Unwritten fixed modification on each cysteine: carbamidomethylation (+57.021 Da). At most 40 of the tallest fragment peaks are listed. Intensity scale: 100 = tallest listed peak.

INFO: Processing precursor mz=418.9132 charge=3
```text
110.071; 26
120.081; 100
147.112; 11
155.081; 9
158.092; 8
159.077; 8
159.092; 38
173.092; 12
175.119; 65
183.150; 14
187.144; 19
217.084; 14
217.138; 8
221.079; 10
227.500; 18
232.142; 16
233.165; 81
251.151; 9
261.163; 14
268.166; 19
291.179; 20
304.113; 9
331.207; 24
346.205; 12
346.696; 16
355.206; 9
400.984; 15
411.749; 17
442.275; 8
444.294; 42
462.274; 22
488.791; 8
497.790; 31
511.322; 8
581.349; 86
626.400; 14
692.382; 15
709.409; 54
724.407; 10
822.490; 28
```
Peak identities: 110.07 imm(H), 120.08 imm(F), 155.08 internal AT-H2O, 158.09 y1-NH3, 173.09 internal AT, 175.12 y1, 232.14 y2, 233.17 a2, 251.15 internal HL, 261.16 b2, 291.18 y5++, 331.21 y3, 346.70 y6-NH3++, 355.21 y6++, 411.75 y7++, 444.29 y4, 462.27 y8++, 488.79 y9-H2O++, 497.79 y9++, 581.35 y5, 692.38 y6-NH3, 709.41 y6, 822.49 y7
Possible identities: {"FIATLQHLVGR": "99%"}
Mods: none | Formula: C58H95N17O14 | Calculated mass: 1253.7244 Da | Precursor error: -5.3 ppm | Share of listed intensity explained: 75% | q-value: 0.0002 | Protein: Prolyl endopeptidase (PREP, Q9XTA2) | Position in protein: 652-662 | Order not fixed by the main ion series: F1-I2

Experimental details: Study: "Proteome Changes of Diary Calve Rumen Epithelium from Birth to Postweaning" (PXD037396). Sample from Bos taurus. Conditions of this sample: strain: Holstein; material: rumen epithelium. Digested with trypsin. Fragmentation was carried out by HCD, with Q Exactive HF as the instrument.